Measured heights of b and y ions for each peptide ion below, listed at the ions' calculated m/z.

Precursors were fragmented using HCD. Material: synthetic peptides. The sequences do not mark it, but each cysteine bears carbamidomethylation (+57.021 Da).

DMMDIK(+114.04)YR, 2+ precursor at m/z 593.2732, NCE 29
175.119	11	y1
247.075	64	b2
338.182	22	y2
347.206	3	y4^2
378.115	7	b3
404.719	2	y5^2
470.239	13	y6^2
493.142	15	b4
535.760	2	y7^2
580.320	52	y3
606.226	2	b5
693.404	47	y4
808.431	100	y5
848.364	1	b6
939.472	86	y6

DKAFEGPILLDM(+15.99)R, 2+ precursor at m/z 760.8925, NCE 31
175.119	15	y1
244.129	70	b2
315.166	78	b3
322.154	95	y2
373.179	13	b7^2
437.181	16	y3
437.247	3	y7^2
462.235	33	b4
486.263	10	b9^2
550.265	18	y4
591.277	32	b5
648.299	14	b6
663.349	22	y5
703.379	9	y12^2
776.433	4	y6
858.436	9	b8
873.486	46	y7
930.508	100	y8
971.520	8	b9
1059.550	52	y9
1084.604	6	b10
1199.631	18	b11
1206.619	44	y10
1277.656	33	y11

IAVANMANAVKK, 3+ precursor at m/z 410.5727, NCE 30
147.113	70	y1
185.128	90	b2
275.208	57	y2
284.197	18	b3
315.700	4	y6^2
355.234	6	b4
374.276	21	y3
381.221	14	y7^2
445.313	21	y4
469.277	24	b5
473.761	75	y9^2
523.295	44	y10^2
558.813	34	y11^2
559.356	64	y5
630.393	100	y6
761.434	58	y7
875.477	77	y8
946.514	80	y9

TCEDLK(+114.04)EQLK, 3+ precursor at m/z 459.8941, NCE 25
147.113	43	y1
260.197	13	y2
262.086	29	b2
380.222	20	y5^2
388.255	37	y3
391.128	5	b3
436.764	27	y6^2
494.277	4	y7^2
495.713	3	b7^2
506.155	38	b4
517.298	100	y4
558.798	11	y8^2
559.743	3	b8^2
619.239	16	b5
638.814	34	y9^2
759.436	13	y5
872.520	3	y6
987.547	3	y7

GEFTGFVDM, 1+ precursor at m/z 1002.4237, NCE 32
150.058	21	y1
187.071	71	b2
265.085	66	y2
334.140	100	b3
364.154	29	y3
435.187	52	b4
492.209	85	b5
511.222	9	y4
639.277	56	b6
738.346	10	b7

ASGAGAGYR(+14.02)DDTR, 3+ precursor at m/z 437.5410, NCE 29
159.076	16	b2
175.119	4	y1
216.098	5	b3
276.167	100	y2
391.194	5	y3
448.715	9	y7^2
512.744	45	y9^2
548.263	21	y10^2
576.773	89	y11^2
620.289	37	y12^2
805.395	1	b9

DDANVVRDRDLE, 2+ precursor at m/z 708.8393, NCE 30
148.060	3	y1
231.061	7	b2
261.145	1	y2
302.098	4	b3
416.141	7	b4
451.738	1	y7^2
501.272	2	y8^2
515.210	4	b5
521.257	10	b9^2
532.273	15	y4
558.294	2	y9^2
578.771	57	b10^2
593.812	100	y10^2
635.313	7	b11^2
647.299	5	y5
651.326	46	y11^2
770.379	2	b7

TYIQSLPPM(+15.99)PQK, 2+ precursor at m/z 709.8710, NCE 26
147.113	2	y1
265.118	31	b2
357.186	2	y6^2
372.224	11	y3
378.202	9	b3
506.261	4	b4
521.273	4	y9^2
577.816	4	y10^2
593.293	6	b5
616.312	4	y5
706.377	4	b6
713.365	100	y6
826.449	9	y7
913.481	23	y8
1041.540	12	y9
1047.518	1	b9
1154.624	5	y10

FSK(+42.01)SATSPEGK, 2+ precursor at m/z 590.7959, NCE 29
147.113	4	y1
204.134	16	y2
235.108	10	b2
333.177	2	y3
345.177	3	y7^2
405.213	13	b3
430.230	37	y4
473.746	38	y9^2
492.245	6	b4
517.262	37	y5
563.282	2	b5
618.309	27	y6
689.346	36	y7
751.362	3	b7
776.378	100	y8
946.484	27	y9
1033.516	17	y10

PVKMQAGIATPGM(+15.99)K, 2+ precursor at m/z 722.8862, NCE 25
147.113	15	y1
197.128	23	b2
325.223	31	b3
448.222	100	y4
456.264	31	b4
549.270	31	y5
584.323	15	b5
620.307	31	y6
624.826	92	y12^2
655.360	38	b6
790.413	46	y8
825.465	31	b8
861.450	31	y9
896.502	15	b9
989.508	31	y10
997.550	62	b10
1120.549	38	y11
1248.644	8	y12